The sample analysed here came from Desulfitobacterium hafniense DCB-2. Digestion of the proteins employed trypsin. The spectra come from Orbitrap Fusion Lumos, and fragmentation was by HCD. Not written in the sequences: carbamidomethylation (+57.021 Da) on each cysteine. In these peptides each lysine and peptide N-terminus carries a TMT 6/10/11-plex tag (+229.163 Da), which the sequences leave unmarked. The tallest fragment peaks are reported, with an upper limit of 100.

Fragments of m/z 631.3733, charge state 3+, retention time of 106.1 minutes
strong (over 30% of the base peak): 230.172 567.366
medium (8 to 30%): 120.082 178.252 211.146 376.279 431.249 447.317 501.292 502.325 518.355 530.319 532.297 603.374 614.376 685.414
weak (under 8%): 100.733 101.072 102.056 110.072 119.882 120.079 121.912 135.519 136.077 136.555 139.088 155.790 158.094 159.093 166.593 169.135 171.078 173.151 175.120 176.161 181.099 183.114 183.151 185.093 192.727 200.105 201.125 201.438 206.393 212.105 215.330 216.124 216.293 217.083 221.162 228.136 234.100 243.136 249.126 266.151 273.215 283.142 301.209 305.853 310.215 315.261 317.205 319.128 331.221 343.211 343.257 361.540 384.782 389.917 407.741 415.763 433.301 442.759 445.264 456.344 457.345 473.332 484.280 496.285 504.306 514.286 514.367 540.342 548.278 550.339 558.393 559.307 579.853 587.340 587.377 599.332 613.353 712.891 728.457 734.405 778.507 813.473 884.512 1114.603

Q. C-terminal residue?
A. K, that is, lysine.

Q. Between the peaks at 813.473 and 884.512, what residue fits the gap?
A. The gap comes to 71.039. The residue that fits is alanine (A), residue mass 71.037.

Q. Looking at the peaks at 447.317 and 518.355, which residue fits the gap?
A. Measured gap 71.038 versus residue mass 71.037: a match to alanine (A).

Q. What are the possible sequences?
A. AAEIAQATEFIAAK (almost certain)

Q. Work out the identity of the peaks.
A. 230.172 tag ion, 376.279 y1, 447.317 y2, 614.376 b4, 518.355 y3, 120.082 immonium F, 685.414 b5, 501.292 b3, 884.512 b7, 273.215 a1, 102.056 immonium E, 813.473 b6, 101.072 immonium Q, 301.209 b1, 778.507 y5, 1114.603 b9

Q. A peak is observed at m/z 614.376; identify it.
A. The ion at m/z 614.376 is b4, corresponding to the first 4 residues (AAEI), charge 1+.

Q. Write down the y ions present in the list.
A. y1, y2, y3 and y5.

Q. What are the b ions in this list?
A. b1, b3, b4, b5, b6, b7 and b9.